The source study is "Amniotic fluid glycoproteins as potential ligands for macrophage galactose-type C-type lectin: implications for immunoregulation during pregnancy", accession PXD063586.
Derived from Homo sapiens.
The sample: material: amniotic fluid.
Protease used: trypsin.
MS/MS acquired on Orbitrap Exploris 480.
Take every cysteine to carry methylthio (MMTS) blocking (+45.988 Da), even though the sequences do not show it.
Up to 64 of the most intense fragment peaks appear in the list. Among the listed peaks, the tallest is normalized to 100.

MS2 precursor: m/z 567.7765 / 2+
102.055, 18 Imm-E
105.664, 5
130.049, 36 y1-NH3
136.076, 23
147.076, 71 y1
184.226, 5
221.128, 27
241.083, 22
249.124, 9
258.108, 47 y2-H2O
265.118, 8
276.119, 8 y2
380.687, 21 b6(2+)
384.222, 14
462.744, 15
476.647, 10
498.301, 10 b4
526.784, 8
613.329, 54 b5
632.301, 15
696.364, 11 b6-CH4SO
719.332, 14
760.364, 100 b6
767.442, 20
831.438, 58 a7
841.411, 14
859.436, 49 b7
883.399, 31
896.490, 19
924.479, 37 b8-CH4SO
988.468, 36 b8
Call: RIIDDM[Oxidation]VEQ (0.99)
Modifications: oxidation on M6; Calculated mass: 1133.5387 Da; Precursor mass error: -0.2 ppm; Bonds covered: 5 of 8; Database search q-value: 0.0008; Source protein: Mucin-7 (MUC7, Q8TAX7); Location: 369-377; Organism: Homo sapiens; Precursor neutral mass: 1133.538 Da; Specificity: one end was not made by the enzyme